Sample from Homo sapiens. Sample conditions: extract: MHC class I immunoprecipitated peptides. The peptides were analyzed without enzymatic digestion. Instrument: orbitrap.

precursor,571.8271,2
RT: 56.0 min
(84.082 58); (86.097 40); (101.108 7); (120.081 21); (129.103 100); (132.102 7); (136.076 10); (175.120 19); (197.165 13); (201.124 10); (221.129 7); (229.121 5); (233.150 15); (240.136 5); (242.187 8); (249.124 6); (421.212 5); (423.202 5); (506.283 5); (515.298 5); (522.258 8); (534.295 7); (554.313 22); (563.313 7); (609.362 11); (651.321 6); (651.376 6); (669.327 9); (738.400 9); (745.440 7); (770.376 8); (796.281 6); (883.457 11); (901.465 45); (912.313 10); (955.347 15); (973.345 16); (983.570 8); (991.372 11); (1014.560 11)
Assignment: KIYEKTFTL
Chance of being right: 0.99
Modified residues: none
Elemental formula: C55H87N11O15
Explained intensity: 49%
Bond coverage: 6 of 8
Stretches of unproven order: K5-F7
Explained peaks: 84.082: immonium K-NH3; 86.097: immonium L/I; 101.108: a1; 120.081: immonium F; 132.102: y1; 136.076: immonium Y; 233.150: y2; 242.187: b2; 421.212: int(YEK); 506.283: b8++; 522.258: int(YEKT); 534.295: b4; 563.313: parent-NH3++; 609.362: y5; 738.400: y6; 883.457: y7-H2O; 901.465: y7; 1014.560: y8